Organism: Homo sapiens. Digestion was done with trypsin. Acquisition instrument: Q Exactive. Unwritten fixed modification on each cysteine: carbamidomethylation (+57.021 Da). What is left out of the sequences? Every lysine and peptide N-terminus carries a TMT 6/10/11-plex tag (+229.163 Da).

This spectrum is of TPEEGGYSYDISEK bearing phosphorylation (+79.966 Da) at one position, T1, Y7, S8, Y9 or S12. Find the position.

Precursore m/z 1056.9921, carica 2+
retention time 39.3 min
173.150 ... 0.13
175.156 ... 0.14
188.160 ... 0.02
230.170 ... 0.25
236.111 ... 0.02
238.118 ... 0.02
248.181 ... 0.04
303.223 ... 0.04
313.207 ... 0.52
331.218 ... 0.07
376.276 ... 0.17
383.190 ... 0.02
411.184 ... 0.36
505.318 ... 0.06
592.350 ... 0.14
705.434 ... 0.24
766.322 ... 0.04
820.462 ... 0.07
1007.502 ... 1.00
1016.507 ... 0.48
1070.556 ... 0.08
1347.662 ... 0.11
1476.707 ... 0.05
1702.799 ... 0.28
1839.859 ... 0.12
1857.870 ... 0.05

The location is T1: T(ph)PEEGGYSYDISEK. b(1)+ at 411.184, y(10)+ at 1347.662 and y(13)+ at 1702.799: consistent with T1, not with Y7. T1, not S8, is consistent with b(1)+ at 411.184, y(10)+ at 1347.662 and y(13)+ at 1702.799. There is a fit between b(1)+ at 411.184, y(10)+ at 1347.662 and y(13)+ at 1702.799 and T1, and none between b(1)+ at 411.184, y(10)+ at 1347.662 and y(13)+ at 1702.799 and Y9.

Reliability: 99%
Identified fragments: 411.184 b(1)+, 1702.799 y(13)+, 230.170 tag ion, 705.434 y(4)+, 376.276 y(1)+, 592.350 y(3)+, 1347.662 y(10)+, 1070.556 y(7)+, 820.462 y(5)+, 505.318 y(2)+, 1476.707 y(11)+, 766.322 b(4)+, 383.190 a(1)+